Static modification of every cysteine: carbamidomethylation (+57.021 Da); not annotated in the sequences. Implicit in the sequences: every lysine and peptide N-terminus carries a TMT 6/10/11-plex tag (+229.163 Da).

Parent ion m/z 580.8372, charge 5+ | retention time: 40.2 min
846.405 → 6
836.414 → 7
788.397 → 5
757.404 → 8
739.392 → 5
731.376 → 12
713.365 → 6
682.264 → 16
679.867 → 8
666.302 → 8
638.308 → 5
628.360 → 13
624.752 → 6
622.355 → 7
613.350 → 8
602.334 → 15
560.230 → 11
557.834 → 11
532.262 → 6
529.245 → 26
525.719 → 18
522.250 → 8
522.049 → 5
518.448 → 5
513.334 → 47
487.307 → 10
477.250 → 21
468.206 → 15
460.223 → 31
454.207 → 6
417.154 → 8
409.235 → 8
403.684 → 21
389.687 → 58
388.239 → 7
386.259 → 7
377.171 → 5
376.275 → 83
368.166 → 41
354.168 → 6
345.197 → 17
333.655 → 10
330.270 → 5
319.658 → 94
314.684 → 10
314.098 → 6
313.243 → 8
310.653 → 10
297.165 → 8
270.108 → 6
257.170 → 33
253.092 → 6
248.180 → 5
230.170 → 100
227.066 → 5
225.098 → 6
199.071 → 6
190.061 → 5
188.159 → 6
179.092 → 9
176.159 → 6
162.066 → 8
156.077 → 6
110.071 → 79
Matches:
- DDS(+79.97)HS(+79.97)AEDS(+79.97)EDEKEDHK: firm
Modifications: phosphorylation on S3, phosphorylation on S5 and phosphorylation on S9; Elemental formula: C100[13C]12H176N26[15N]3O54P3; Theoretical neutral mass: 2899.1444 Da; Error: +1.8 ppm; Bond coverage: 9 of 16; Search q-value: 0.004; Species: Homo sapiens; Order not shown by the fragments: S3-E10
Assignments:
| m/z | ion |
|---|---|
| 376.28 | y_1 |
| 513.33 | y_2 |
| 257.17 | y_2^2 |
| 628.36 | y_3 |
| 314.68 | y_3^2 |
| 757.40 | y_4 |
| 557.83 | y_5^2 |
| 622.36 | y_6^2 |
| 679.87 | y_7^2 |
| 345.20 | b_1 |
| 460.22 | b_2 |
| 739.39 | y_4-18 |
| 613.35 | y_6-18^2 |
| 836.41 | y_10-98^2 |
| 529.25 | b_3-98 |
| 666.30 | b_4-98 |
| 333.66 | b_4-98^2 |
| 417.15 | b_5-98^2 |
| 602.33 | int DEK |
| 731.38 | int EDEK |
| 110.07 | Imm-H |
| 230.17 | whole tag |

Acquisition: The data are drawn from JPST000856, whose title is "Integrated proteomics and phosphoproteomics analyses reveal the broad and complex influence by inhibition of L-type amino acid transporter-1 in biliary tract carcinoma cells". The material is from Homo sapiens. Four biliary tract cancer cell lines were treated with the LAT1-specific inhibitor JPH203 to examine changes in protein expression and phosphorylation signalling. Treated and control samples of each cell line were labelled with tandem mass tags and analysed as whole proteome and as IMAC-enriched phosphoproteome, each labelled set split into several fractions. Experimental condition: strain: KKU-100; material: biliary tract cancer cells; extract: IMAC phosphopeptide enrichment. Enzyme used for proteolysis: trypsin. What were the spectra measured on? Q Exactive.